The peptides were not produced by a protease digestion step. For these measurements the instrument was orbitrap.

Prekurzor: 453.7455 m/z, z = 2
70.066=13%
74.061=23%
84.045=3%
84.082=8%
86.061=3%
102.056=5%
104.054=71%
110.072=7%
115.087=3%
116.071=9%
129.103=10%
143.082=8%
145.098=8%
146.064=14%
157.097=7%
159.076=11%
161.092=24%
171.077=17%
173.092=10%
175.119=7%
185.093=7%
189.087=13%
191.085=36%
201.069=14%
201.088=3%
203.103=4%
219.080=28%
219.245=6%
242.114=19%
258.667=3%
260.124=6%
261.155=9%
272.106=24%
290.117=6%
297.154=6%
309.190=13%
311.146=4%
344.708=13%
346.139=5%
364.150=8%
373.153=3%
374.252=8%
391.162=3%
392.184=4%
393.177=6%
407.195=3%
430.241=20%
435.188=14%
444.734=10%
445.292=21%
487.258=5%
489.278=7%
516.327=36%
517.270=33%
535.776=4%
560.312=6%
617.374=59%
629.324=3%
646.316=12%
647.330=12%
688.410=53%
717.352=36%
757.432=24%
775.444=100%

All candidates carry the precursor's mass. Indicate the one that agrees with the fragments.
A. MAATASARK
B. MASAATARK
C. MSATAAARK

Choice C, MSATAAARK. A count of matched b and y ions gives 2 for A, 5 for B and 12 for C.

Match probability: 99%
Peaks accounted for: [(374.252, "y3"), (445.292, "y4"), (516.327, "y5"), (258.667, "y5^2+"), (617.374, "y6"), (309.190, "y6^2+"), (688.410, "y7"), (344.708, "y7^2+"), (775.444, "y8"), (219.080, "b2"), (290.117, "b3"), (391.162, "b4"), (129.103, "y1-H2O"), (757.432, "y8-H2O"), (201.069, "b2-H2O"), (272.106, "b3-H2O"), (373.153, "b4-H2O"), (191.085, "a2"), (115.087, "internal-AA-CO"), (143.082, "internal-AA"), (145.098, "internal-AT-CO"), (159.076, "internal-SA"), (173.092, "internal-AT"), (74.061, "imm T"), (84.082, "imm K-NH3"), (104.054, "imm M")]
Probable second peptide in the scan: TSAESPASR, charge 2, m/z 453.22; its peaks: y1 175.119, b2 189.087, b3 260.124, y4 430.241, y5 517.270, y6 646.316, y7 717.352